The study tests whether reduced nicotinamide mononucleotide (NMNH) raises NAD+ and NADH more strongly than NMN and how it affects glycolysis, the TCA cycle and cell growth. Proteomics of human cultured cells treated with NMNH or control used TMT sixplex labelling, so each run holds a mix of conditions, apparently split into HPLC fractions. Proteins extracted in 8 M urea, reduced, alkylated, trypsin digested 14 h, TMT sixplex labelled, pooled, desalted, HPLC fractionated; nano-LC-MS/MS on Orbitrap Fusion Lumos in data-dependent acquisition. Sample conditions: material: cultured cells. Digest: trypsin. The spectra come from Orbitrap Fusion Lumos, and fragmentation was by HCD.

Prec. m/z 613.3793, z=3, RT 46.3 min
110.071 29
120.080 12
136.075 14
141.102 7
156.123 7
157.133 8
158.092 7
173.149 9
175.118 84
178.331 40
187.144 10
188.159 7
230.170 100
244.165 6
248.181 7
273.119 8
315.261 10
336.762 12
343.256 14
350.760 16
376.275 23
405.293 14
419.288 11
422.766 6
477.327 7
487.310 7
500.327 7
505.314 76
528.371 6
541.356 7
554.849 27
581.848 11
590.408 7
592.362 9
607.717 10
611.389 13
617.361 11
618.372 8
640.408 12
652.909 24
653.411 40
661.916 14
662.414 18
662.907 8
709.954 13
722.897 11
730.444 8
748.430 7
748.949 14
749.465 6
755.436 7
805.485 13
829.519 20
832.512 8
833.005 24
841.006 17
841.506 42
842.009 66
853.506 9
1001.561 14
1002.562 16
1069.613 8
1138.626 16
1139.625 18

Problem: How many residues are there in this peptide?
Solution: Length: 12 residues.

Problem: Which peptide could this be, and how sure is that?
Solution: [TMT6plex]-LK[TMT6plex]HGDVITIIDR
Probability correct: 0.99

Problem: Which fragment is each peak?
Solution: y_1 at 175.118; y_5 at 617.361; y_6 at 730.444; y_7 at 829.519; y_9 at 1001.561; y_10 at 1138.626; b_1 at 343.256; b_2^2 at 350.760; b_3^2 at 419.288; b_5^2 at 505.314; b_6^2 at 554.849; b_7^2 at 611.389; b_8^2 at 661.916; b_11^2 at 832.512; y_1-NH3 at 158.092; y_2-NH3 at 273.119; b_8-H2O^2 at 652.909; b_8-NH3^2 at 653.411; b_9-NH3^2 at 709.954; a_1 at 315.261; H immonium at 110.071; intact tag at 230.170; b_8^2 M+1 at 662.414; y_9 M+1 at 1002.562; y_10 M+1 at 1139.625

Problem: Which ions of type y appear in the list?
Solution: y1, y5, y6, y7, y9 and y10.